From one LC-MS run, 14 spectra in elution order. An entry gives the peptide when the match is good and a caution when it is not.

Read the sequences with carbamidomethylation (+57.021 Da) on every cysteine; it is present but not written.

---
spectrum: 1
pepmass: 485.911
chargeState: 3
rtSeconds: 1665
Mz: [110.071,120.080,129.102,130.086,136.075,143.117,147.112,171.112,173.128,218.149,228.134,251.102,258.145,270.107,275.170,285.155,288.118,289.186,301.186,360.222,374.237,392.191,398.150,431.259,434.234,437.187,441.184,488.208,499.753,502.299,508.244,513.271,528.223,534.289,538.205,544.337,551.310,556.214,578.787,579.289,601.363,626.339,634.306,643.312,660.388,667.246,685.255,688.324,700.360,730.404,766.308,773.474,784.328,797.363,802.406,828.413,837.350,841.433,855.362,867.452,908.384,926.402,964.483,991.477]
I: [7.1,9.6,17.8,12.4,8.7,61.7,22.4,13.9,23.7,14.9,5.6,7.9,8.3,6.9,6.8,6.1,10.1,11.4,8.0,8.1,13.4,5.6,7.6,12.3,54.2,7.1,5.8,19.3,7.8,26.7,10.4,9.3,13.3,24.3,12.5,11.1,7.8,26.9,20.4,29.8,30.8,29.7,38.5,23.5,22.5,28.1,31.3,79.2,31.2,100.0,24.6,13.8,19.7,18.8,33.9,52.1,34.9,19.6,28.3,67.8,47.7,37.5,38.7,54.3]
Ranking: {"IGERGDELFLIR, carrying a calcium ion in place of two protons (+37.947 Da) at an undetermined site": "fairly confident"}
Peak labels: a2 = 143.117; y6 = 828.413; b8 = 908.384; y10-18^2 = 634.306; y10^2 = 643.312; y9^2 = 578.787; b2 = 171.112; b9^2 = 528.223; imm(F) = 120.080; b5 = 513.271; b7^2 = 398.150

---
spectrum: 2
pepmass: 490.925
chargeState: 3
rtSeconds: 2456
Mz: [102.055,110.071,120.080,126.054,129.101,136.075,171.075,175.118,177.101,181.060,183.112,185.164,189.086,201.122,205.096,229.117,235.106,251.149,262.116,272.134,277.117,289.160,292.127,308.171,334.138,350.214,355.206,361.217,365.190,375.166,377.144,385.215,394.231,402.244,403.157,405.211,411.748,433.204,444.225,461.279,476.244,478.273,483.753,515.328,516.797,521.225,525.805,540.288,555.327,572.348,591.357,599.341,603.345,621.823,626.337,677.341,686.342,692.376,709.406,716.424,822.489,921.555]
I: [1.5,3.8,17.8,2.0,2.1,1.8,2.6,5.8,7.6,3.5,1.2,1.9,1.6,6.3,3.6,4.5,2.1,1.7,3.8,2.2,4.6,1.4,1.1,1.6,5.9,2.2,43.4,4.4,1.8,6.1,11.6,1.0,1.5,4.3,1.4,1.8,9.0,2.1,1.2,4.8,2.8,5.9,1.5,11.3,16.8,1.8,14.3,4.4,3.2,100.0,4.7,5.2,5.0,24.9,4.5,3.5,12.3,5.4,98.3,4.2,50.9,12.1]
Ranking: {"VEYLANAIVDSVR and a sodium ion in place of a proton (+21.982 Da), position not fixed by the fragments": "doubtful"}
Peak labels: y11^2 = 621.823; y12^2 = 686.342; a2 = 201.122; y1 = 175.118; b2 = 229.117; y3 = 361.217; y10^2 = 540.288; y12-18^2 = 677.341; imm(Y) = 136.075; y9^2 = 483.753; imm(E) = 102.055

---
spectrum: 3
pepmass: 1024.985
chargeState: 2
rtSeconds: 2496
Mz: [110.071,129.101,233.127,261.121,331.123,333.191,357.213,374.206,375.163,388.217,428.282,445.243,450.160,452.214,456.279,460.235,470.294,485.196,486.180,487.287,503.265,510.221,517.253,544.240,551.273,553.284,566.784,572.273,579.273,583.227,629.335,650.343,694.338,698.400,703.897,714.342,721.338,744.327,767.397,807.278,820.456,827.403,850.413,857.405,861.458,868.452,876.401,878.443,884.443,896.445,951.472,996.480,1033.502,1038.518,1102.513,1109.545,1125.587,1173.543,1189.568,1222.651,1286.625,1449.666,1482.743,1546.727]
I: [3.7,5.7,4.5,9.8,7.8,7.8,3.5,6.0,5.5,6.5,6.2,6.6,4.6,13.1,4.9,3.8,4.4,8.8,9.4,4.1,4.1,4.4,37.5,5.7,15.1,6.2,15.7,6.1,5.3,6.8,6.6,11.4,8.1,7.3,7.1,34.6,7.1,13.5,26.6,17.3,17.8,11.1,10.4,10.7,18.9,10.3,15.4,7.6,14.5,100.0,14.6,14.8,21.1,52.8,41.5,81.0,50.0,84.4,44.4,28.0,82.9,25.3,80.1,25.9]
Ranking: {"TASENPYIASMGIYVM(ox)SAK": "fairly confident"}
Modifications: oxidation on M16 | Backbone bonds with an ion: 8 of 18
Peak labels: y11 = 1173.543; y12 = 1286.625; y11-64 = 1109.545; y14-64 = 1482.743; y10-64 = 1038.518; y10 = 1102.513; y6 = 714.342; y14 = 1546.727; b8 = 876.401; y5 = 551.273; y8 = 884.443; y4 = 452.214; y6-64 = 650.343; b5-17 = 486.180; b5-18 = 485.196; internal SEN = 331.123; b6-17 = 583.227; y4-64 = 388.217; y1-18 = 129.101; internal NPY = 375.163

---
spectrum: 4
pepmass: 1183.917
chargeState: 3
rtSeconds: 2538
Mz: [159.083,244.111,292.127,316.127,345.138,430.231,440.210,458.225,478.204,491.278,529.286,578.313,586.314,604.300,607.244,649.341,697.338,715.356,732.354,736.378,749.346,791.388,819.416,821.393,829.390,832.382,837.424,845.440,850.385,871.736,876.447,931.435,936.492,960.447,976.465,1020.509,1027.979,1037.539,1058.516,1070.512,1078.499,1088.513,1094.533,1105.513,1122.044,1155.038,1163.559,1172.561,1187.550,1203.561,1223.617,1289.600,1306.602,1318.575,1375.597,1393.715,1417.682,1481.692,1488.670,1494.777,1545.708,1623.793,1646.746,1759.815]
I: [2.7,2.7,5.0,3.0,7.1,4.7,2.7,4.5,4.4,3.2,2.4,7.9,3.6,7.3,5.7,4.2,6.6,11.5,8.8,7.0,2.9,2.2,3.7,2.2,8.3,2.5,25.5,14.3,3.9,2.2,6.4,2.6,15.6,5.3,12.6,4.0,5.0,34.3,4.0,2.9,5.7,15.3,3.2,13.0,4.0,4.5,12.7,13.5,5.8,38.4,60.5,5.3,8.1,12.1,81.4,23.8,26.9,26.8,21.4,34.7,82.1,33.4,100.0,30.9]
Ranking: {"TGADLKENFEVTGATFDKETGLWTVTSASGTSVK selected as M+2": "fairly confident", "TGADLKEN(deam)FEVTGATFDKETGLWTVTSASGTSVK selected as M+1": "doubtful"}
Modifications: none | Backbone bonds with an ion: 21 of 33
Peak labels (top candidate): y12 = 1223.617; y15 = 1494.777; y11 = 1037.539; y16 = 1623.793; y28^2 = 1481.692; y9 = 837.424; y14 = 1393.715; y10 = 936.492; y23^2 = 1172.561; b10 = 1105.513; y23-18^2 = 1163.559; b9 = 976.465; b7 = 715.356; b8 = 829.390; b24^2 = 1306.602; y6 = 578.313; b4 = 345.138; y8 = 736.378; b7-18 = 697.338; y17^2 = 876.447; b11-17 = 1187.550; b5 = 458.225; y7 = 649.341; y22^2 = 1122.044; y11-17 = 1020.509; y9-18 = 819.416; b6 = 586.314; y5 = 491.278; b5-18 = 440.210; b16-18^2 = 832.382

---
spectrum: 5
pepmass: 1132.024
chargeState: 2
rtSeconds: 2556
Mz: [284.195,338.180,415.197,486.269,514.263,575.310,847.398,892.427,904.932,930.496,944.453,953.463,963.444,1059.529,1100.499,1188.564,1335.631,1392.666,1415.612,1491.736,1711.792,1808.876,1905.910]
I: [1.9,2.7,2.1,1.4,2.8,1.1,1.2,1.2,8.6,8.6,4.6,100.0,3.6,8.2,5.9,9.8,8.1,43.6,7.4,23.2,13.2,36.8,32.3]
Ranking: {"TAVLTM(ox)DVWEHAYYIDYR selected as M+1": "fairly confident"}
Modifications: oxidation on M6 | Backbone bonds with an ion: 5 of 17
Peak labels: y10 = 1415.612; y8 = 1100.499; y7 = 963.444; y2 = 338.180; b8 = 847.398; y6 = 892.427

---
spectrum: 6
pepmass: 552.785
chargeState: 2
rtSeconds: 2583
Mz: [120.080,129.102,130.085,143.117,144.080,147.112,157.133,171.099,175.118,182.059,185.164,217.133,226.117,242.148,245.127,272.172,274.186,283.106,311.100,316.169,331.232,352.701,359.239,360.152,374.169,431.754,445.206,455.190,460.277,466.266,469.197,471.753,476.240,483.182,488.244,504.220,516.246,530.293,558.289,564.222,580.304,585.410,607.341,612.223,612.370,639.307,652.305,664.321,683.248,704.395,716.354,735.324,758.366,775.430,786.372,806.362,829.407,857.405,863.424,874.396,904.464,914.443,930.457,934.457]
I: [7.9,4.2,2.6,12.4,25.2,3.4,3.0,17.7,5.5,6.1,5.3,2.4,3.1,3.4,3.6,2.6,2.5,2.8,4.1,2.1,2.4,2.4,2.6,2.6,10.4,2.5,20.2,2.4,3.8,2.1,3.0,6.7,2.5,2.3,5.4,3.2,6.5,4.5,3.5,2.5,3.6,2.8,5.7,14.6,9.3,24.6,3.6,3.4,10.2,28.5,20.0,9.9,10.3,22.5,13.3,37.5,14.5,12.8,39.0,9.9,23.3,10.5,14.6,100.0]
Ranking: {"GIAFIDFATK + a sodium ion in place of a proton (+21.982 Da) (site open)": "fairly confident"}
Peak labels: y8 = 934.457; y7 = 863.424; b6 = 639.307; y6 = 716.354; b7 = 786.372; b8 = 857.405; a2 = 143.117; imm(F) = 120.080; y1-18 = 129.102; y1 = 147.112; b3 = 242.148; y1-17 = 130.085; y4 = 466.266

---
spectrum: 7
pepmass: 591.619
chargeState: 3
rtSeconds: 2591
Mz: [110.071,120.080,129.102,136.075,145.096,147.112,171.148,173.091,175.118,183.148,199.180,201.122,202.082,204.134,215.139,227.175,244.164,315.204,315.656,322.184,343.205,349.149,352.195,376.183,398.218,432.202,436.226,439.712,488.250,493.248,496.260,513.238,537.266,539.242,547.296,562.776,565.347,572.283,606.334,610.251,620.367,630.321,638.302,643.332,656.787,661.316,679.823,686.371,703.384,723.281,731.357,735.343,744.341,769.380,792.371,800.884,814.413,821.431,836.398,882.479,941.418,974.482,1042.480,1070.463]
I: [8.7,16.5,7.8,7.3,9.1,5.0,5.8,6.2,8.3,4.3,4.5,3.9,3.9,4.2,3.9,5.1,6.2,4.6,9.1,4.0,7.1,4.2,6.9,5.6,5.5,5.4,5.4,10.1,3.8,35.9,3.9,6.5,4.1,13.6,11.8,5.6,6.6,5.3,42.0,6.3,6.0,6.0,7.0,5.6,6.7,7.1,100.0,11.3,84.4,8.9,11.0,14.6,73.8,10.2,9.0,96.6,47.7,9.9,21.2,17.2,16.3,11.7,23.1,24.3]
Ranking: {"TALEFSVGNEPLGNFR with a sodium ion in place of a proton (+21.982 Da); the site is not settled": "fairly confident"}
Peak labels: y12^2 = 679.823; y14^2 = 800.884; y6 = 703.384; y13^2 = 744.341; y5 = 606.334; y4 = 493.248; b10 = 1070.463; y15^2 = 836.398; imm(F) = 120.080; y13-18^2 = 735.343; a2 = 145.096; y14-17^2 = 792.371; y1 = 175.118; y6^2 = 352.195; y9^2 = 513.238; b2 = 173.091; y10^2 = 562.776; y3 = 436.226; y2 = 322.184

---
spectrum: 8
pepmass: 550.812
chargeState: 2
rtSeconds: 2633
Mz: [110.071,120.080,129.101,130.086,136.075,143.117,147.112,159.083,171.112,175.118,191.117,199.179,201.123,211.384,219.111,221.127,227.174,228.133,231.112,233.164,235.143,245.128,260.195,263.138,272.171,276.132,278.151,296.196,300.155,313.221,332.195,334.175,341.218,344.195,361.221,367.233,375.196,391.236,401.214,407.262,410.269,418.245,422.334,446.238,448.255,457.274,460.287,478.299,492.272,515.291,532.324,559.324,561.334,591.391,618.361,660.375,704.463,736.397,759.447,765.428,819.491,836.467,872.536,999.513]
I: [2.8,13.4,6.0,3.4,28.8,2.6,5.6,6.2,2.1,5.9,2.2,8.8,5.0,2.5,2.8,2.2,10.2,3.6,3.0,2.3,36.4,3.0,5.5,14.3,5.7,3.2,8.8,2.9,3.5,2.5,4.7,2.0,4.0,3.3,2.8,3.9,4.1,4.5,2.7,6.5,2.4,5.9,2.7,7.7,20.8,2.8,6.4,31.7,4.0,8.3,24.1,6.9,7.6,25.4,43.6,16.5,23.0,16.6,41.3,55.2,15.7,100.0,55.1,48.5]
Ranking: {"VYAFGLGLMK selected as M+2": "confident"}
Modifications: none | Backbone bonds with an ion: 9 of 9
Peak labels: y8 = 836.467; y7 = 765.428; y9 = 999.513; y6 = 618.361; a2 = 235.143; imm(Y) = 136.075; y4 = 448.255; b2 = 263.138; imm(F) = 120.080; y2 = 278.151; y5 = 561.334; y1-18 = 129.101; y1 = 147.112; y3 = 391.236; internal GLGL = 341.218; internal GLG = 228.133; y1-17 = 130.086; internal AFG = 276.132; b2-18 = 245.128; internal AF = 219.111; internal GL-28 = 143.117; internal AF-28 = 191.117; internal GL = 171.112; b3 = 334.175

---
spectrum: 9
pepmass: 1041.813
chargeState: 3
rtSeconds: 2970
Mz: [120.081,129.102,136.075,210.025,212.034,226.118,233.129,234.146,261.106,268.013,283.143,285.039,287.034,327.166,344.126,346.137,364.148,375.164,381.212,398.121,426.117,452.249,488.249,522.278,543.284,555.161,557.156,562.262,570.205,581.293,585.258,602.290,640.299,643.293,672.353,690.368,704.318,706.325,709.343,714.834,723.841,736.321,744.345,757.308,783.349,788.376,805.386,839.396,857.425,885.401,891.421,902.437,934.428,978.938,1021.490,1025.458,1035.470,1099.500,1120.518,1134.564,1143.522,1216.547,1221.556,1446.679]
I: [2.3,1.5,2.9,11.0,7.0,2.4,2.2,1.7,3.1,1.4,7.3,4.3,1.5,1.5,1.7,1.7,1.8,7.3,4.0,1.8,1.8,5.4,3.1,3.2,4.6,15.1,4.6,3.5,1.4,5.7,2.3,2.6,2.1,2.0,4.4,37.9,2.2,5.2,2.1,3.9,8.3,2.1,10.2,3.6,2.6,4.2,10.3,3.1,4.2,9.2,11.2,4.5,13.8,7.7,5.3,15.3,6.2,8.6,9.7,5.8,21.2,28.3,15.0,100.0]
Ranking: {"FYPYNINWNYGMLPQTWEDPAHTHK selected as M+1": "tentative", "FYPYN(deam)INWNYGMLPQTWEDPAHTHK": "doubtful", "FYPYNIN(deam)WNYGMLPQTWEDPAHTHK": "doubtful", "FYPYNINWN(deam)YGMLPQTWEDPAHTHK": "doubtful"}
Peak labels (top candidate): y12 = 1446.679; y6 = 690.368; y10 = 1221.556; y8 = 934.428; y7 = 805.386; y9 = 1120.518; y12^2 = 723.841; internal PYN = 375.164; a2 = 283.143; precursor-18^3 = 1035.470; y6-18 = 672.353; y7-17 = 788.376; y12-18^2 = 714.834; y4 = 522.278; internal PYNI = 488.249; imm(Y) = 136.075; internal PYNIN = 602.290; internal PQ = 226.118; imm(F) = 120.081; y1-18 = 129.102; internal PQT = 327.166

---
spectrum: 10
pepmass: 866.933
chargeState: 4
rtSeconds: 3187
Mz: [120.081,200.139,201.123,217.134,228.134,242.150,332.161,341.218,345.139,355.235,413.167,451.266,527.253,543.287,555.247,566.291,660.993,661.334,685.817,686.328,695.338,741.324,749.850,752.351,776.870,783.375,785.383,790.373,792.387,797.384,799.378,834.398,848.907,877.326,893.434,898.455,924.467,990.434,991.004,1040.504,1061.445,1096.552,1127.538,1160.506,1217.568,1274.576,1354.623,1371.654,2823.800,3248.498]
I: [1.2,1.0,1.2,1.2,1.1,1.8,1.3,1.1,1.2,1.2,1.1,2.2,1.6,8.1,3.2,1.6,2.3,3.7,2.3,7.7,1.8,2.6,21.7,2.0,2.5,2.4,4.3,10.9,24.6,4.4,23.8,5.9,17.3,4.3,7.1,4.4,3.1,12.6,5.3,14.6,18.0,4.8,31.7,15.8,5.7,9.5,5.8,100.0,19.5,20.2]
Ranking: {"TSTHQNKN(deam)GGSSGLQVVVQGIPFSFTPEDLYR": "fairly confident"}
Modifications: deamidation on N8 | Backbone bonds with an ion: 16 of 31
Peak labels: y11 = 1371.654; y9 = 1127.538; y6 = 792.387; b16^2 = 799.378; b15^2 = 749.850; b17^2 = 848.907; y8 = 1040.504; b16-18^2 = 790.373; y11^2 = 686.328; y7 = 893.434; y11-17 = 1354.623; b20^2 = 991.004; b18^2 = 898.455; b7 = 797.384; b20^3 13C = 661.334; b5 = 555.247; b15-17^2 = 741.324; b20^3 = 660.993; b14^2 = 685.817; y3 = 451.266; internal LQ = 242.150; y5 = 695.338; a5 = 527.253; y4 = 566.291; internal PFS = 332.161; imm(F) = 120.081; internal LQV = 341.218; internal QV = 228.134; internal QV-28 = 200.139

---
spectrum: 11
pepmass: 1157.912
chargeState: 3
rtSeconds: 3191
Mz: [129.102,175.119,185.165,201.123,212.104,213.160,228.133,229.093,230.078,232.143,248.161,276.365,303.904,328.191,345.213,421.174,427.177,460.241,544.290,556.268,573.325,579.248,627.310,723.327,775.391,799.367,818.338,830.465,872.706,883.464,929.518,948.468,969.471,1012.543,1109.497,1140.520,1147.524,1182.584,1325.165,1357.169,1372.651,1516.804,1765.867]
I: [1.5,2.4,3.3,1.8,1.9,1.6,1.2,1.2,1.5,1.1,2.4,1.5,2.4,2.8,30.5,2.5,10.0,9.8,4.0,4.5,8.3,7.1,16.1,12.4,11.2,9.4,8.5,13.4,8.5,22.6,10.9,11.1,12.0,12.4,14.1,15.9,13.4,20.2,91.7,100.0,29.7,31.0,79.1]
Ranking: {"VLDNNTTPNFGYNAAIGKFEDLM(ox)VSGIIDPTK selected as M+1": "fairly confident"}
Modifications: oxidation on M23 | Backbone bonds with an ion: 12 of 31
Peak labels: y25^2 = 1357.169; y3 = 345.213; y16^2 = 883.464; y8 = 830.465; b9 = 969.471; y9 = 929.518; y4 = 460.241; y5 = 573.325; b5 = 556.268; a2 = 185.165; b3 = 328.191; y2 = 248.161; b2 = 213.160; y1-18 = 129.102

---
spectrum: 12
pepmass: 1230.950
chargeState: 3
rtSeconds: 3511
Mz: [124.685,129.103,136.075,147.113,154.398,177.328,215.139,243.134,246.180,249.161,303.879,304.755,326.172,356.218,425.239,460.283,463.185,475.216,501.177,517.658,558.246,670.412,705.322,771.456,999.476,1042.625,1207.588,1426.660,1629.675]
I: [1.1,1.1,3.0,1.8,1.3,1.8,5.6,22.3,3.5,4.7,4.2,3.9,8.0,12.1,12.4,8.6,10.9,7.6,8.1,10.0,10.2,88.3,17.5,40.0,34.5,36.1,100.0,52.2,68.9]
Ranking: {"IELYSTEYYITCGLGGVASCGLTHTAVTPLDVVK selected as M+3": "fairly confident"}
Modifications: only the fixed ones | Backbone bonds with an ion: 9 of 33
Peak labels: y6 = 670.412; y7 = 771.456; y10 = 1042.625; b8 = 999.476; b2 = 243.134; internal PLDV = 425.239; b3 = 356.218; y4 = 460.283; internal PLD = 326.172; a2 = 215.139; y2 = 246.180; imm(Y) = 136.075; y1 = 147.113; y1-18 = 129.103

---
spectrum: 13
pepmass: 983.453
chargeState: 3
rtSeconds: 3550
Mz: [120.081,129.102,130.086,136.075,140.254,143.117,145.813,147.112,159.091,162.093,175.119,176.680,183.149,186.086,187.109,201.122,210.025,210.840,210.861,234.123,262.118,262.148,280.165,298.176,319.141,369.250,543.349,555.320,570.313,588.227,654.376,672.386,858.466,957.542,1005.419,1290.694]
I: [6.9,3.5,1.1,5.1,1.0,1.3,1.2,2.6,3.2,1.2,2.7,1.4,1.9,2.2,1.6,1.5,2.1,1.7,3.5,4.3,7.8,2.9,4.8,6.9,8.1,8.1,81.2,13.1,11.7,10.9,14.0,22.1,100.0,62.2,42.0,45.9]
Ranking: {"NFGVDVNSGDICDTYDAFVWEPSLVK selected as M+1": "fairly confident"}
Modifications: only the fixed ones | Backbone bonds with an ion: 9 of 25
Peak labels: y7 = 858.466; y5 = 543.349; y8 = 957.542; y11 = 1290.694; b10 = 1005.419; y6 = 672.386; y6-18 = 654.376; b3 = 319.141; b2 = 262.118; internal PSL = 298.176; imm(F) = 120.081; imm(Y) = 136.075; internal PSL-18 = 280.165; a2 = 234.123; y1-18 = 129.102; imm(W) = 159.091; y1 = 147.112; internal SL = 201.122; y1-17 = 130.086

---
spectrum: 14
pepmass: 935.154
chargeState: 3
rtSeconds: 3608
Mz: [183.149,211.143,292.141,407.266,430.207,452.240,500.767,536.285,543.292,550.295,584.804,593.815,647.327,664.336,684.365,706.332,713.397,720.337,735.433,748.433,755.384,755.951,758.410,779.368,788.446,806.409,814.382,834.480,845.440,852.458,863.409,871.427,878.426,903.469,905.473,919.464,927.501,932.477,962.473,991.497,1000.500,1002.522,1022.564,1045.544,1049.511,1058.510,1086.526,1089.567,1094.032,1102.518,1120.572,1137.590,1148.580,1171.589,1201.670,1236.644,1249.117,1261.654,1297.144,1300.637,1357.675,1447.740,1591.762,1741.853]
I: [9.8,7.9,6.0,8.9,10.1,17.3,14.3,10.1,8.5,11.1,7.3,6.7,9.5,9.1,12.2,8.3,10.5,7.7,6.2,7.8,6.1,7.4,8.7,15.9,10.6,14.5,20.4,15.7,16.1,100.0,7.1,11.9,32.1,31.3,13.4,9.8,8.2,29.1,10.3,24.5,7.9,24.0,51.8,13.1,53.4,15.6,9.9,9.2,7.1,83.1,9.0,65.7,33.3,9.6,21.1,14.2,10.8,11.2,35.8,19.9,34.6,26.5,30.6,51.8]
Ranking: {"LPPPVLPFHDVSFGYN(deam)GLPANFLYK": "fairly confident"}
Modifications: deamidation on N16 | Backbone bonds with an ion: 9 of 24
Peak labels: y7 = 852.458; y10 = 1137.590; y9 = 1022.564; y23^2 = 1297.144; y12 = 1357.675; y14 = 1591.762; y11 = 1300.637; y5 = 684.365; internal PANF = 430.207; a2 = 183.149; y10-17 = 1120.572; internal PPVL = 407.266; internal PANFL = 543.292; b2 = 211.143; y19^2 = 1094.032

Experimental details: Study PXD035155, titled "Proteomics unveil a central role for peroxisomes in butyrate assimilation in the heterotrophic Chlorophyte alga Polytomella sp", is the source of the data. Biological source: Polytomella sp. SAG 198.80. Conditions of this sample: strain: SAG 198.80; material: cells; medium: HAP medium with acetate (1 gC/L); time: exponential growth phase. Protein digestion was performed with trypsin. Tandem mass spectra were obtained on Q Exactive HF.